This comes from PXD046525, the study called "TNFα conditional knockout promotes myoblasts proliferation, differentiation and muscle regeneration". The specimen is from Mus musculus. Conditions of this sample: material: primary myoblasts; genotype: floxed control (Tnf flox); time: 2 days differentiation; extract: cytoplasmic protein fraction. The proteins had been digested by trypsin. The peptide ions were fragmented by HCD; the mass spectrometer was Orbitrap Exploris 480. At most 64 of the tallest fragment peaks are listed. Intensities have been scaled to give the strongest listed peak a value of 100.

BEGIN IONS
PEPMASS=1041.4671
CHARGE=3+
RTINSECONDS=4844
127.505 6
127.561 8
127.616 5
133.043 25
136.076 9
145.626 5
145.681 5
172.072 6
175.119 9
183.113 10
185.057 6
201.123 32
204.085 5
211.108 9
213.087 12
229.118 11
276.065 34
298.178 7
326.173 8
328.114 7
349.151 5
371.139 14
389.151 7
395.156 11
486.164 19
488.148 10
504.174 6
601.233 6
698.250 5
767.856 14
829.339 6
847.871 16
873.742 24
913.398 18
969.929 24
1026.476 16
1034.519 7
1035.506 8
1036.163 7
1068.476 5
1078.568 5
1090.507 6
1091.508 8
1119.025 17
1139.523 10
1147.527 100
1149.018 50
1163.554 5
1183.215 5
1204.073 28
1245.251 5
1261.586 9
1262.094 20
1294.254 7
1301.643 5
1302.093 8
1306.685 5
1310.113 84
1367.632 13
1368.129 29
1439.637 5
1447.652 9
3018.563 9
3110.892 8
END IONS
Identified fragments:
  175.12 y1
  767.86 y11++
  847.87 y12++
  913.40 y13++
  969.93 y14++
  1026.48 y15++
  1090.51 y16++
  1119.03 y17++
  1147.53 y18++
  1204.07 y19++
  1261.59 y20++
  1310.11 y21++
  1367.63 y22++
  1447.65 y23++
  229.12 b2
  389.15 b3
  504.17 b4
  601.23 b5
  829.34 b7
  211.11 b2-H2O
  371.14 b3-H2O
  486.16 b4-H2O
  698.25 b6-H2O
  201.12 a2
  213.09 int DP
  276.07 int C(cam)D
  326.17 int PDI
  328.11 int DPD
  488.15 int C(cam)DPD
  133.04 Imm-C(cam)
  1262.09 y20++ isotope
  1368.13 y22++ isotope
Interpretation: EVC(cam)DPDIGGQILMC(cam)PQC(cam)DRLC(cam)PFWR (confidence 99%)
Chemical formula: C132H204N38O40S5
From protein: Anoctamin-6 (Ano6, Q6P9J9)
Organism: Mus musculus
Order taken from the database: E1-V2, P15-W24